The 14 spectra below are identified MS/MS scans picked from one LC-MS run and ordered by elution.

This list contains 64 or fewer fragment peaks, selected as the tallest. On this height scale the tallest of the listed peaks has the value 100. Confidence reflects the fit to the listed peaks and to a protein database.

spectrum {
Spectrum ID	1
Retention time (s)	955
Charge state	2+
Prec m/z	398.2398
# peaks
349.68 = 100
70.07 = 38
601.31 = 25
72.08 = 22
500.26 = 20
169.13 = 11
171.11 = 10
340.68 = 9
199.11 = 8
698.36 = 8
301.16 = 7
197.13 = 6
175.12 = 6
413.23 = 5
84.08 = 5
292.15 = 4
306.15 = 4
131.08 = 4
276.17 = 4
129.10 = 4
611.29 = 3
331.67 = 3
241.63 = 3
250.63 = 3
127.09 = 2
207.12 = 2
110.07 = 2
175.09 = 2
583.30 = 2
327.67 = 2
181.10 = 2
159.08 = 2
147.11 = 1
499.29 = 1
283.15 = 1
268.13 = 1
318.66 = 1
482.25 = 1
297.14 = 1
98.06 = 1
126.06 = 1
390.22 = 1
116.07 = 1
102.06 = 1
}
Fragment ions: 147.11 = y1, 499.29 = y5, 129.10 = y1-H2O, 70.07 = P immonium, 84.08 = K-NH3 immonium
Top candidate: KPAPPASK [very likely]
Likely co-fragmented peptide: VPTSHTR, 2+, precursor 399.22. Ions: 175.12 = y1, 197.13 = b2, 276.17 = y2, 413.23 = y3, 500.26 = y4, 601.31 = y5, 698.36 = y6

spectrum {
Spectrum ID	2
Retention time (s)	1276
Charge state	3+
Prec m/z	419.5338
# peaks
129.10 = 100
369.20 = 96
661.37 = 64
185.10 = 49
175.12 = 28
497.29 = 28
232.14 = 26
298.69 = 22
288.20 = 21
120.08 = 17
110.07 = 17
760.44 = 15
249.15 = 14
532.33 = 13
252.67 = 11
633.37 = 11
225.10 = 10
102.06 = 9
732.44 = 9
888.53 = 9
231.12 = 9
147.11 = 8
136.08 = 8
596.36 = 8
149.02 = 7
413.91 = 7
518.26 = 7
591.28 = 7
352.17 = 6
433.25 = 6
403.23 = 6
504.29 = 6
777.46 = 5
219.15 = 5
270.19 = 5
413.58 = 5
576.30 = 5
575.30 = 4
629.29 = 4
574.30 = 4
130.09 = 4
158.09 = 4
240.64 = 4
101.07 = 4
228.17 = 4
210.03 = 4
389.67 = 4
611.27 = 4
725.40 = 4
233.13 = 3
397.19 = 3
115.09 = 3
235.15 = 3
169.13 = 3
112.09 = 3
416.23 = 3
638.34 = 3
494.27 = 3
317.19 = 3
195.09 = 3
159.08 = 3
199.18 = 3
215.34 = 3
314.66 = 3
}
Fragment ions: 175.12 = y1, 288.20 = y2, 403.23 = y3, 518.26 = y4, 158.09 = y1-NH3, 629.29 = y5-NH3, 314.66 = y5-H2O++, 101.07 = Q immonium, 102.06 = E immonium, 110.07 = H immonium, 112.09 = R-NH3 immonium
Top candidate: LSHSGEQDDLR [very likely]
Likely co-fragmented peptide: LRYVEVKHGR, 3+, precursor 419.58. Ions: 232.14 = y2, 270.19 = b2, 369.20 = y3, 433.25 = b3, 497.29 = y4, 532.33 = b4, 596.36 = y5, 661.37 = b5, 725.40 = y6, 760.44 = b6, 888.53 = b7

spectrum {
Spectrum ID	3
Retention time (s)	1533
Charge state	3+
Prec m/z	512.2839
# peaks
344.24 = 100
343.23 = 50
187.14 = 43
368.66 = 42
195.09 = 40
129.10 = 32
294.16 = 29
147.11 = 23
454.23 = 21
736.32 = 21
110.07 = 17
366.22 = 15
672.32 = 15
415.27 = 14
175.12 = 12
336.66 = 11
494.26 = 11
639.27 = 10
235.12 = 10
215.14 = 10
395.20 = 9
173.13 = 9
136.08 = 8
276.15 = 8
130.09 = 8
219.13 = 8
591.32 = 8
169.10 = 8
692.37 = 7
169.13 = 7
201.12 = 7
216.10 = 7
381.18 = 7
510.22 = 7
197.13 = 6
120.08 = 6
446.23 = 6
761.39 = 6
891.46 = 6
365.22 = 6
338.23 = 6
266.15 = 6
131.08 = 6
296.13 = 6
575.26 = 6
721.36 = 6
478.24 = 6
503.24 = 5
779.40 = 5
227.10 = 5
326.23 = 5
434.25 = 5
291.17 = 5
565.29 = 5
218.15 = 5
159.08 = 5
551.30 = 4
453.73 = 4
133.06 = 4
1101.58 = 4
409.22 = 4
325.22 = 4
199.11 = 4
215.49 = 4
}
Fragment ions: 147.11 = y1, 218.15 = y2, 721.36 = y6, 891.46 = y8, 446.23 = y8++, 1101.58 = y10, 551.30 = y10++, 434.25 = b4, 266.15 = b5++, 129.10 = y1-H2O, 130.09 = y1-NH3, 201.12 = y2-NH3, 494.26 = y9-NH3++, 110.07 = H immonium
Top candidate: KAPHPLAVMDKEAK [very likely]

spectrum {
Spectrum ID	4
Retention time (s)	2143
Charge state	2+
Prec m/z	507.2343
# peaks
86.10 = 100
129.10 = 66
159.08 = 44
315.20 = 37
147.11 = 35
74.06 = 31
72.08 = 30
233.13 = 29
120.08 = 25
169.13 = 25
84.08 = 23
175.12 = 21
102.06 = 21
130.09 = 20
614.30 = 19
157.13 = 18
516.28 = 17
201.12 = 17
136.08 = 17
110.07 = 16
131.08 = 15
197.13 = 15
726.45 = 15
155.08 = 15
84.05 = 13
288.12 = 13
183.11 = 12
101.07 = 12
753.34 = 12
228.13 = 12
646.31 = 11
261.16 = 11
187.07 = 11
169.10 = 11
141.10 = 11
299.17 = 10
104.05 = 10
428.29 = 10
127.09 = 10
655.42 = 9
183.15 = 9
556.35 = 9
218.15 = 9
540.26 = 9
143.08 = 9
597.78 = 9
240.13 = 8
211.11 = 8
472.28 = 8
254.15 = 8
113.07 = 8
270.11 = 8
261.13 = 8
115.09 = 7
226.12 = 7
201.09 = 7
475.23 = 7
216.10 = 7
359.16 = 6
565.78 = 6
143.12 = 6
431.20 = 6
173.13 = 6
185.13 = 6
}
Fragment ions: 147.11 = y1, 261.16 = y2, 753.34 = y6, 261.13 = b2, 129.10 = y1-H2O, 130.09 = y1-NH3, 197.13 = b2-CH4SO, 233.13 = a2, 74.06 = T immonium, 84.05 = E-H2O immonium, 84.08 = K-NH3 immonium, 86.10 = L/I immonium, 102.06 = E immonium, 104.05 = M immonium, 120.08 = F immonium
Top candidate: M[Oxidation]LTDFENK [very likely]

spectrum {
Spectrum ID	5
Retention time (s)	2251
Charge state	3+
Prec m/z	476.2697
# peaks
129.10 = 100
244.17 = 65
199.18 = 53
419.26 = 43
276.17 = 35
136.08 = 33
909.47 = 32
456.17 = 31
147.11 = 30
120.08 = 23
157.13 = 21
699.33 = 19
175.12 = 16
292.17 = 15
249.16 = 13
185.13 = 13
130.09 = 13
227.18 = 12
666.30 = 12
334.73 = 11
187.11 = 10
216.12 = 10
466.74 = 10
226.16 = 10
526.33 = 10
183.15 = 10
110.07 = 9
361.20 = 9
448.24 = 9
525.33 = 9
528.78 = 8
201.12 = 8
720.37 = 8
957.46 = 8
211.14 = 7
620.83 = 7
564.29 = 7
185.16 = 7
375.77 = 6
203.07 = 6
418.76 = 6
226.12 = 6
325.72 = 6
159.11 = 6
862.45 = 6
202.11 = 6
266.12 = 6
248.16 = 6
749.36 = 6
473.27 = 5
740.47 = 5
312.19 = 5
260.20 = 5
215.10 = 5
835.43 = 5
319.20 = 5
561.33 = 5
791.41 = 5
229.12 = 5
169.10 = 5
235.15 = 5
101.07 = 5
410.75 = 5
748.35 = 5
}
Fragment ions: 147.11 = y1, 244.17 = y2, 699.33 = y6, 909.47 = y8, 227.18 = b2, 129.10 = y1-H2O, 130.09 = y1-NH3, 226.16 = y2-H2O, 199.18 = a2, 456.17 = internal-PQDD, 666.30 = internal-PLPQDD, 101.07 = Q immonium, 136.08 = Y immonium
Top candidate: IIYKPLPQDDPK [very likely]

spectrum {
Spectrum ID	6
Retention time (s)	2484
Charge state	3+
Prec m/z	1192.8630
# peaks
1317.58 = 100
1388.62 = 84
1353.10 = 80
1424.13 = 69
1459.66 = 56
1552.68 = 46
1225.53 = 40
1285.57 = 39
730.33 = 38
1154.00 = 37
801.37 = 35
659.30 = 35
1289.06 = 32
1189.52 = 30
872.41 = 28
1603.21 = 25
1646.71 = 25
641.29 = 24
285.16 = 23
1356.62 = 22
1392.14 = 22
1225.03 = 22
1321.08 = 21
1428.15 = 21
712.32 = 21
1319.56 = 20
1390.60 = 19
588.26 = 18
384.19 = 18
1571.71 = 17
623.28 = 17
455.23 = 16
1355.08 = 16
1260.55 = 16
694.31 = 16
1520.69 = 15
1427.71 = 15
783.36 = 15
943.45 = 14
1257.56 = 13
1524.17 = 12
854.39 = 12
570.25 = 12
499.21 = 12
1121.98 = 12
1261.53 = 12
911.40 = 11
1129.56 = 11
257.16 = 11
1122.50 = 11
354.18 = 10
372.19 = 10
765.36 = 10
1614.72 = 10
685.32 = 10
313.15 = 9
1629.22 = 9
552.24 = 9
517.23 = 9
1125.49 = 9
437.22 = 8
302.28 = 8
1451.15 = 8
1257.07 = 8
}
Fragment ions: 911.40 = y16++, 1125.49 = y20++, 1154.00 = y21++, 1189.52 = y22++, 1225.03 = y23++, 1260.55 = y24++, 1289.06 = y25++, 1317.58 = y26++, 1353.10 = y27++, 1388.62 = y28++, 1424.13 = y29++, 1459.66 = y30++, 1524.17 = y31++, 1552.68 = y32++, 1603.21 = y33++, 1646.71 = y34++, 285.16 = b4, 372.19 = b5, 659.30 = b8, 730.33 = b9, 801.37 = b10, 872.41 = b11, 943.45 = b12, 1257.07 = y25-CH4SO++, 1285.57 = y26-CH4SO++, 1356.62 = y28-CH4SO++, 1392.14 = y29-CH4SO++, 1451.15 = y30-NH3++, 1520.69 = y32-CH4SO++, 1614.72 = y34-CH4SO++, 354.18 = b5-H2O, 455.23 = b6-H2O, 641.29 = b8-H2O, 712.32 = b9-H2O, 783.36 = b10-H2O, 257.16 = a4, 1225.53 = y23++ M+1
Top candidate: AAAASTGEAAAAGGAAAGGQQDEEEAEEEM[Oxidation]RPVSGTGR [very likely]

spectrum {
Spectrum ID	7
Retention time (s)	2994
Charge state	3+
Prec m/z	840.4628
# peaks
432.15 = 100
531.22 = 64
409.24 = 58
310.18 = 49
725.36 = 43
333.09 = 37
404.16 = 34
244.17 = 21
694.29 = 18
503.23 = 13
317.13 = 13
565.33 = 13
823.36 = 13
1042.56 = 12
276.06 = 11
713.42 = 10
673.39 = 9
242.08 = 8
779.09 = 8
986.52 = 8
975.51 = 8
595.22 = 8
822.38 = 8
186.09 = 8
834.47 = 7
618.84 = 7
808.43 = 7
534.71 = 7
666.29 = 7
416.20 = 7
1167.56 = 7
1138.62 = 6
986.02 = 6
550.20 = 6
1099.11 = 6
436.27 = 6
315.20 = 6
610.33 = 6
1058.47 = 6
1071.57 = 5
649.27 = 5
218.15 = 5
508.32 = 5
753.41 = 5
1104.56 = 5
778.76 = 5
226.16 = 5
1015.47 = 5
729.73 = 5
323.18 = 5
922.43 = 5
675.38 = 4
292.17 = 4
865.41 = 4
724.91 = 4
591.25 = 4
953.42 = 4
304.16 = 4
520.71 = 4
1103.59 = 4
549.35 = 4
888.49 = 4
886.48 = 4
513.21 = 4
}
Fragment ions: 244.17 = y2, 315.20 = y3, 610.33 = y6, 886.48 = y8, 1071.57 = y10, 986.02 = y18++, 1042.56 = y19++, 1099.11 = y20++, 778.76 = y21+++, 323.18 = b3, 436.27 = b4, 549.35 = b5, 618.84 = b11++, 675.38 = b12++, 724.91 = b13++, 753.41 = b14++, 1138.62 = b21++, 226.16 = y2-H2O, 975.51 = b18-NH3++, 834.47 = precursor-H2O+++, 779.09 = y21+++ M+1, 986.52 = y18++ M+1
Top candidate: KGHLLTVTRDDLVGQYIGHTAPK [near certain]

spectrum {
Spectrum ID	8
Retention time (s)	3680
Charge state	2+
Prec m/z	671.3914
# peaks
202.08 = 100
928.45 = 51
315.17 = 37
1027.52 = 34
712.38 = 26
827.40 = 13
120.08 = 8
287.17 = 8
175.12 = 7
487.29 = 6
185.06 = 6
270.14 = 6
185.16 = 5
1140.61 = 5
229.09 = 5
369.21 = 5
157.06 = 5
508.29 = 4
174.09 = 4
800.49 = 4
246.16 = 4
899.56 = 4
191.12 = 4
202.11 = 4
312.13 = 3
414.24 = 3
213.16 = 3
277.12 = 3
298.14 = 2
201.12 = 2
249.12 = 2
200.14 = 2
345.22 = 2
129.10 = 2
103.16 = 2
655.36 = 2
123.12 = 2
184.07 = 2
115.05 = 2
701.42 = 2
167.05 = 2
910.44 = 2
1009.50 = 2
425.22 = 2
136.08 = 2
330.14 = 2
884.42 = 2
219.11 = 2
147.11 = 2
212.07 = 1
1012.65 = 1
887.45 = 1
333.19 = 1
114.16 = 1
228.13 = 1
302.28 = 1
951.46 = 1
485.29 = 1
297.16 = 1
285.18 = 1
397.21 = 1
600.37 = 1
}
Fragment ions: 147.11 = y1, 487.29 = y5, 600.37 = y6, 701.42 = y7, 800.49 = y8, 899.56 = y9, 1012.65 = y10, 229.09 = b2, 330.14 = b3, 129.10 = y1-H2O, 212.07 = b2-NH3, 312.13 = b3-H2O, 425.22 = b4-H2O
Top candidate: NNTLVVTLPGSVK [very likely]

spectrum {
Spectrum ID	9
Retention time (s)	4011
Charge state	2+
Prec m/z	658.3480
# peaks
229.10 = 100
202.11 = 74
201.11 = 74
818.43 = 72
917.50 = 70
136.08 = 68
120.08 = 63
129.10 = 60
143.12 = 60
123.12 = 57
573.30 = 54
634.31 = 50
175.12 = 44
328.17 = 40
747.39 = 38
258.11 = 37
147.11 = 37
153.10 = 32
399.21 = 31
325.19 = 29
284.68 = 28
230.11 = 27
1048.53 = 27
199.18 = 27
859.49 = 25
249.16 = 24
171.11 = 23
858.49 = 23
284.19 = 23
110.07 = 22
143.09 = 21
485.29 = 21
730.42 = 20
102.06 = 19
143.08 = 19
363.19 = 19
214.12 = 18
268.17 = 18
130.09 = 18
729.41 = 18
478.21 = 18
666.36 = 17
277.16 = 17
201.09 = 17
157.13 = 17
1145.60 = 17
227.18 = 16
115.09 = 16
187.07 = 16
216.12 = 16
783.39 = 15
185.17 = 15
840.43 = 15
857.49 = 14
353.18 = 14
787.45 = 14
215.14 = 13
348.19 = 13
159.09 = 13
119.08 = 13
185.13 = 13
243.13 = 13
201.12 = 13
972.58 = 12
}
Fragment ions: 147.11 = y1, 363.19 = y3, 478.21 = y4, 634.31 = y6, 747.39 = y7, 818.43 = y8, 917.50 = y9, 1048.53 = y10, 1145.60 = y11, 573.30 = y11++, 171.11 = b2, 268.17 = b3, 399.21 = b4, 129.10 = y1-H2O, 130.09 = y1-NH3, 153.10 = b2-H2O, 143.12 = a2, 328.17 = internal-PMV, 102.06 = E immonium
Top candidate: GLPMVALGVDSEK [near certain]

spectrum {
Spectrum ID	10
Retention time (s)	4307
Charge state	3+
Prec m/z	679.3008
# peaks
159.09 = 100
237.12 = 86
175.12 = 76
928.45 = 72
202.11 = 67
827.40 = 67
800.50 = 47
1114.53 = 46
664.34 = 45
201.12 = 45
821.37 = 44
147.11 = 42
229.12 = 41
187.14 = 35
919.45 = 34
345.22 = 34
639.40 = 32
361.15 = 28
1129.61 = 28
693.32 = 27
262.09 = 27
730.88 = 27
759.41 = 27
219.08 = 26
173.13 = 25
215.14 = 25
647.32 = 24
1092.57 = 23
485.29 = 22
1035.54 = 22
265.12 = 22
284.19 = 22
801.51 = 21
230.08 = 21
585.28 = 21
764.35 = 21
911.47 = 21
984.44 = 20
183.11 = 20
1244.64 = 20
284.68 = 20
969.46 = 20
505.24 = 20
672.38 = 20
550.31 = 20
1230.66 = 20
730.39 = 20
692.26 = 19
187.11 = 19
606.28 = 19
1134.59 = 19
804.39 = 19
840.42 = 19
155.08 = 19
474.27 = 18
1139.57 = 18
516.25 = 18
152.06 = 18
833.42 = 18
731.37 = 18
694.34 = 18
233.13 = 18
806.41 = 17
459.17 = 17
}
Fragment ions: 175.12 = y1, 505.24 = y4, 606.28 = y5, 693.32 = y6, 764.35 = y7, 821.37 = y8, 984.44 = y9
Top candidate: ESFDFIPSEYGASTSENR [very likely]

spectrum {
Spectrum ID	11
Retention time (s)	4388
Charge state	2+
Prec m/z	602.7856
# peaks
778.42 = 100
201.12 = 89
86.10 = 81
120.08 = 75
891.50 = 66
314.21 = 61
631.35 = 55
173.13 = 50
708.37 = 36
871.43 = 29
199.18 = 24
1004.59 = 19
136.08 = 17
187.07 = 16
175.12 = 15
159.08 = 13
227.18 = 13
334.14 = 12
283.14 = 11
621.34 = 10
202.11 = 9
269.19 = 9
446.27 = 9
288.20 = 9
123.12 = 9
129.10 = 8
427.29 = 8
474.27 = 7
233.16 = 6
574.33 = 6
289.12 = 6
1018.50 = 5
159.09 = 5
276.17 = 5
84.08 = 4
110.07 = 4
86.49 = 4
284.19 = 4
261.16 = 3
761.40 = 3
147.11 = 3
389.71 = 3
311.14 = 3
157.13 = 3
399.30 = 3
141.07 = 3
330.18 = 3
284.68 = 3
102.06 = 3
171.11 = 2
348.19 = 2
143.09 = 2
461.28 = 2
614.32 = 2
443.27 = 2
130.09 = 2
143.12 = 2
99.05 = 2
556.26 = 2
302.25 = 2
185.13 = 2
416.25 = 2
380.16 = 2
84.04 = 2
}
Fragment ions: 175.12 = y1, 288.20 = y2, 474.27 = y4, 621.34 = y5, 708.37 = y6, 871.43 = y7, 1018.50 = y8, 187.07 = b2, 334.14 = b3, 159.08 = a2, 84.04 = E-H2O immonium, 86.10 = L/I immonium, 102.06 = E immonium, 120.08 = F immonium, 136.08 = Y immonium
Top candidate: DAFYSFGELR [near certain]
Likely co-fragmented peptide: SLIIFGQGLTR, 2+, precursor 602.86. Ions: 201.12 = b2, 276.17 = y2, 314.21 = b3, 427.29 = b4, 446.27 = y4, 574.33 = y5, 631.35 = y6, 778.42 = y7, 891.50 = y8, 1004.59 = y9

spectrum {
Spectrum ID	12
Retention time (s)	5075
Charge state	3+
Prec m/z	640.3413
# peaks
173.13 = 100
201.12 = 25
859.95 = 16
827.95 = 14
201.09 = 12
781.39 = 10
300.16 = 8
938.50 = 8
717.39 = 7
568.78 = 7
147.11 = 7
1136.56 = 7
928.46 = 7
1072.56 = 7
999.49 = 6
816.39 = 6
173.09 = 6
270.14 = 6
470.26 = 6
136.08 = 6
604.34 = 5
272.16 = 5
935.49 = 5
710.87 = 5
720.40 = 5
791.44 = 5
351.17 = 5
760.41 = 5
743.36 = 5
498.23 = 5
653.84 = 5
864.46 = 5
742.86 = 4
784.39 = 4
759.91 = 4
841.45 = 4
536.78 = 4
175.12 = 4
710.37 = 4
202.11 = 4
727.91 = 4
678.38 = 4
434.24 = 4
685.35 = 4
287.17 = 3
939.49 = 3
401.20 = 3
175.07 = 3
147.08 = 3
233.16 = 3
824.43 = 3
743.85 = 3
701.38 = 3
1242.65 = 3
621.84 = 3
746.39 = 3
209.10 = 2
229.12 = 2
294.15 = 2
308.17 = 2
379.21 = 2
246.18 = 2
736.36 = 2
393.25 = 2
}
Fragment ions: 147.11 = y1, 294.15 = y2, 351.17 = y3, 498.23 = y4, 781.39 = y7, 928.46 = y8, 999.49 = y9, 1136.56 = y10, 568.78 = y10++, 653.84 = y12++, 710.37 = y13++, 759.91 = y14++, 824.43 = y15++, 859.95 = y16++, 201.12 = b2, 272.16 = b3, 401.20 = b4, 287.17 = y3-CH4SO, 434.24 = y4-CH4SO, 717.39 = y7-CH4SO, 864.46 = y8-CH4SO, 935.49 = y9-CH4SO, 1072.56 = y10-CH4SO, 536.78 = y10-CH4SO++, 621.84 = y12-CH4SO++, 678.38 = y13-CH4SO++, 701.38 = y13-H2O++, 727.91 = y14-CH4SO++, 827.95 = y16-CH4SO++, 173.13 = a2, 173.09 = internal-AE-CO, 201.09 = internal-AE, 209.10 = internal-HA, 229.12 = internal-EV, 300.16 = internal-AEV, 308.17 = internal-GIH, 379.21 = internal-GIHA, 710.87 = y13++ M+1, 760.41 = y14++ M+1
Top candidate: SIAEVLGIHAFPSVFGM[Oxidation]K [near certain]

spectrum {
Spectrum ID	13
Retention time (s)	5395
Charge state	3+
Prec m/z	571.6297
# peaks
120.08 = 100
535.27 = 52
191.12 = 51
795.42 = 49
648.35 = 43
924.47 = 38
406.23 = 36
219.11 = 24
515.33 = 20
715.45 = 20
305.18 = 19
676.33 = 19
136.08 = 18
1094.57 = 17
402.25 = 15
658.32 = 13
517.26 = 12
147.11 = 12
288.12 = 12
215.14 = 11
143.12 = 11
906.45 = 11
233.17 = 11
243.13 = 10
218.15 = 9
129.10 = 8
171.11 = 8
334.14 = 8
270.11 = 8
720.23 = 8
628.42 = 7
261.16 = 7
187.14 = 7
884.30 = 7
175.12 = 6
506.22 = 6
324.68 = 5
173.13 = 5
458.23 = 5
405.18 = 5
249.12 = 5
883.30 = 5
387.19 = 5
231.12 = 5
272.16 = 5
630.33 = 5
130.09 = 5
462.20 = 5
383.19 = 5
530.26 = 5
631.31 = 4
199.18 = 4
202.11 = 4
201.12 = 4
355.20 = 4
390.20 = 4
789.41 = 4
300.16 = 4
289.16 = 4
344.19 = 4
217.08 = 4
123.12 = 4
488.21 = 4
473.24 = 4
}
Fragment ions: 147.11 = y1, 218.15 = y2, 305.18 = y3, 406.23 = y4, 535.27 = y5, 648.35 = y6, 324.68 = y6++, 795.42 = y7, 924.47 = y8, 1094.57 = y10, 219.11 = b2, 405.18 = b4, 506.22 = b5, 676.33 = b7, 789.41 = b8, 129.10 = y1-H2O, 130.09 = y1-NH3, 201.12 = y2-NH3, 517.26 = y5-H2O, 906.45 = y8-H2O, 488.21 = b5-H2O, 658.32 = b7-H2O, 191.12 = a2, 143.12 = internal-LG-CO, 171.11 = internal-LG, 187.14 = internal-TL-CO, 215.14 = internal-TL, 217.08 = internal-DT, 233.17 = internal-FL-CO, 243.13 = internal-IE, 261.16 = internal-FL, 270.11 = internal-ADT-H2O, 288.12 = internal-ADT, 300.16 = internal-GIE, 334.14 = internal-FAD, 387.19 = internal-DTLG, 390.20 = internal-IEF, 120.08 = F immonium
Top candidate: AFADTLGIEFLETSAK [near certain]

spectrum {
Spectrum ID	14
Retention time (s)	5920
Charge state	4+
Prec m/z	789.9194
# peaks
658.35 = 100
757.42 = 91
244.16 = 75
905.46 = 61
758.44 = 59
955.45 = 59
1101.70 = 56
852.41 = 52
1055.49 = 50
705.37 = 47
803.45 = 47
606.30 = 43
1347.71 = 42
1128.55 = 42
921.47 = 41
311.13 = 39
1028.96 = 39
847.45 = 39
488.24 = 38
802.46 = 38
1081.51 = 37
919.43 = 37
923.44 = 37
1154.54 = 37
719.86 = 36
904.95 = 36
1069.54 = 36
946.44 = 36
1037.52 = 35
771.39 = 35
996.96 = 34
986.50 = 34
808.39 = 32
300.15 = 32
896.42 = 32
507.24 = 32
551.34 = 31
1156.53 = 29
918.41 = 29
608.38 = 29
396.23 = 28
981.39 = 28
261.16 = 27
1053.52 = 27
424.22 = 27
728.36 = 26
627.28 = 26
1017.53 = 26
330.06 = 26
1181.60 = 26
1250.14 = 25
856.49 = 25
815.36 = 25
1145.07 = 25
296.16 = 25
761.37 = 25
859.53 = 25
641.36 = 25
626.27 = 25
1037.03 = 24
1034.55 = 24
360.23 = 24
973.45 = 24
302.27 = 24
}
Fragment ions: 771.39 = y6, 1128.55 = y9, 847.45 = y15++, 986.50 = y17++, 1037.03 = y18++, 1145.07 = y20++, 1250.14 = y22++, 360.23 = b3, 641.36 = b6-NH3, 1037.52 = y18++ M+1
Top candidate: VIFLNAPLSETYDLGGPLKDLEQGYYLK [very likely]

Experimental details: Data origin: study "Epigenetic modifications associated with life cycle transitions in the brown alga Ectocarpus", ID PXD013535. The sample was prepared from Ectocarpus siliculosus. Sample conditions: strain: Ec32; material: histones from isolated nuclei; extract: acid-extracted histones, SDS-PAGE gel band, protease digest. The digesting enzyme was trypsin. The peptide ions were fragmented by HCD; the mass spectrometer was Q Exactive HF-X.